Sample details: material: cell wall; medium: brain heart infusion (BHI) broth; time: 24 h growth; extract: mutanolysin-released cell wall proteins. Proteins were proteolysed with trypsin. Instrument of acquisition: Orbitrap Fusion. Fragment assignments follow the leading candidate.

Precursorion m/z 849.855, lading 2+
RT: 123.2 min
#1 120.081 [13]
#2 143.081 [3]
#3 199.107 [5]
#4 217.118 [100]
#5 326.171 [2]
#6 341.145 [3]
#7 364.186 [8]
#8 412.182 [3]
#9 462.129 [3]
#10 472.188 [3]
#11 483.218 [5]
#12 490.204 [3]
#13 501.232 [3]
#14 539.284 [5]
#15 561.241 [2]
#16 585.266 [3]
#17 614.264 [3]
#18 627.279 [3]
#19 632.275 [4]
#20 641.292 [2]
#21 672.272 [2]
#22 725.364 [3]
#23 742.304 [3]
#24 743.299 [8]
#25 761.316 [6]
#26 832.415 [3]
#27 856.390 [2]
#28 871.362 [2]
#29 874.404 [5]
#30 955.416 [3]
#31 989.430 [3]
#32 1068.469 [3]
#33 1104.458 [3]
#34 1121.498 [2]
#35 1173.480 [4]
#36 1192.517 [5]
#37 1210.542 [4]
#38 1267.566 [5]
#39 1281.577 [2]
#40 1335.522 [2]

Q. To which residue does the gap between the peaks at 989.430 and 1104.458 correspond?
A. A gap of 115.028 fits aspartate (D), residue mass 115.027.

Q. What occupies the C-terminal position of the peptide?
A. Threonine, i.e. T.

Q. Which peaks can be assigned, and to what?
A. {"217.12": "y(2) +PT", "364.19": "y(3) +F", "143.08": "b(2) +AA", "501.23": "b(6)", "632.28": "b(7) +M", "761.32": "b(8) +E", "874.40": "b(9) +L", "989.43": "b(10) +D", "1104.46": "b(11) +D", "1335.52": "b(13) +C(cam)A", "199.11": "y(2)-18", "412.18": "b(5)-18", "483.22": "b(6)-18", "614.26": "b(7)-18", "743.30": "b(8)-18", "856.39": "b(9)-18", "462.13": "internal DDC(cam)A", "120.08": "imm F"}

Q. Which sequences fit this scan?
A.
  AAEGTAMELDDC(cam)AFPT (99%)